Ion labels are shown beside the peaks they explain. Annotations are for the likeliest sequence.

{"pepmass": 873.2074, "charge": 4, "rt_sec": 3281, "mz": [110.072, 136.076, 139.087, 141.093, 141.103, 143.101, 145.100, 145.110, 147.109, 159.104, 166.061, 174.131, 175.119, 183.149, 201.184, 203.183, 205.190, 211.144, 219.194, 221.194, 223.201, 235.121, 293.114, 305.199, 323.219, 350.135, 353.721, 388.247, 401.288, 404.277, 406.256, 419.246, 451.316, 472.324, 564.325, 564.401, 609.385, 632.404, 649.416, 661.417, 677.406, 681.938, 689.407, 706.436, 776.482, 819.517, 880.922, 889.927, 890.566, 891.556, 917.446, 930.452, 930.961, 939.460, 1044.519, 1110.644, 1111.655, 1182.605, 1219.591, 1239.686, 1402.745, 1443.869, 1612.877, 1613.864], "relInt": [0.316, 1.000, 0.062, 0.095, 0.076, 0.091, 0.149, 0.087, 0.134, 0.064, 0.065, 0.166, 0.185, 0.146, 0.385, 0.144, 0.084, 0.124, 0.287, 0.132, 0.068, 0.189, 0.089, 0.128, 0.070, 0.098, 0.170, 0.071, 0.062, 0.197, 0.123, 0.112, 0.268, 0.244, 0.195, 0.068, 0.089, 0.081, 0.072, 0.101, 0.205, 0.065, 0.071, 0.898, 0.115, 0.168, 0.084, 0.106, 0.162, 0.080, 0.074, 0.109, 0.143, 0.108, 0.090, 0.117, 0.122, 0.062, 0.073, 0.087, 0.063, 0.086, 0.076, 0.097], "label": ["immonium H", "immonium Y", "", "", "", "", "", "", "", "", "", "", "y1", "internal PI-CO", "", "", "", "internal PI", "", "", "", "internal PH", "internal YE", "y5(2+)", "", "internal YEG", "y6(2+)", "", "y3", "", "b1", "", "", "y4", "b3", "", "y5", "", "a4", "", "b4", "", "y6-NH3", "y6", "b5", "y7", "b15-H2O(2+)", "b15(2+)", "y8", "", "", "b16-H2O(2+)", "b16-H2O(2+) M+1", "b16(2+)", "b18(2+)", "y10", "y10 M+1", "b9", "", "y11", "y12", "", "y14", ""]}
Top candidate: [+304.2054]-TTGIVM[+15.9949]DSGDGVSHTVPIYEGYALPHAILR [very strong, 99%]
Precursor mass error: +2.5 ppm; Share of listed intensity explained: 63%; Backbone bonds with an ion: 17 of 29; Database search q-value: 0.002; Neutral mass: 3488.800 Da

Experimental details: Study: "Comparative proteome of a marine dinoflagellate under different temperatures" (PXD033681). Sample origin: Prorocentrum donghaiense. Conditions of this sample: material: cells; medium: K medium in filtered seawater (30 psu); itraq mix: 19, 22, 25 and 28 °C, two biological replicates each. Protease used: trypsin. The spectra come from Q Exactive, and fragmentation was by HCD.